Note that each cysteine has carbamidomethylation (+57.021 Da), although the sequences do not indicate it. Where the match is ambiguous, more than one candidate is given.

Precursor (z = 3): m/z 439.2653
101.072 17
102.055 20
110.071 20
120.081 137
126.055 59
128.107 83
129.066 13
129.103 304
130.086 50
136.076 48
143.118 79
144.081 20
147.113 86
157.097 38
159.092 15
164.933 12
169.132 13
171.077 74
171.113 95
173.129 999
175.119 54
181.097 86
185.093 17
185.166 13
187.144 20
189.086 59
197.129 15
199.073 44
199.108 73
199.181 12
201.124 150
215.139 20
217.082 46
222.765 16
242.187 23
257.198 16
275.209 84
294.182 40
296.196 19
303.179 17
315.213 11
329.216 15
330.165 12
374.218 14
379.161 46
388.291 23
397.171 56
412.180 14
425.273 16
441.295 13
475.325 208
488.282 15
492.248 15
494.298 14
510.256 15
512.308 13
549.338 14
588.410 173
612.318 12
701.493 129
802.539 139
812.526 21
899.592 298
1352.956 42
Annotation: 102.055 is immonium E, 129.103 is y1-H2O, 130.086 is y1-NH3, 147.113 is y1, 157.097 is SP-CO internal, 171.113 is PT-CO internal, 173.129 is a2, 181.097 is PT-H2O internal, 185.093 is SP internal, 187.144 is TL-CO internal, 189.086 is ES-CO internal, 197.129 is TL-H2O internal, 199.073 is ES-H2O internal, 199.108 is PT internal, 201.124 is b2, 215.139 is TL internal, 217.082 is ES internal, 242.187 is LK internal, 257.198 is y2-H2O, 275.209 is y2, 329.216 is SLK internal, 330.165 is b3, 388.291 is y3, 425.273 is PTLL internal, 441.295 is y8-H2O^2, 475.325 is y4, 512.308 is PTLLS internal, 549.338 is y10-H2O^2, 588.410 is y5, 701.493 is y6, 802.539 is y7, 899.592 is y8
Sequence: SIESPTLLSLKK, firm, 99%
PTMs: none
Formula: C59H106N14O19
Calculated mass: 1314.7759 Da
Mass error: -1.4 ppm
Matched intensity: 76%
Bond coverage: 10 of 11
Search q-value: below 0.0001
Measured neutral mass: 1314.774 Da
Residues whose order the peaks leave open: S1-I2

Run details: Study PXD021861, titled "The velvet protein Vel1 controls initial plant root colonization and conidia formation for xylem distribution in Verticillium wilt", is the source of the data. Sampled organism(s): Verticillium dahliae JR2. Sample conditions: strain: JR2; material: mycelium; medium: potato dextrose medium; time: 72 h growth; extract: GFP-Trap affinity pull-down. enzyme=trypsin. Spectra from Q Exactive HF. Multiply charged fragments may be listed at their singly charged m/z, since the data were charge-deconvoluted.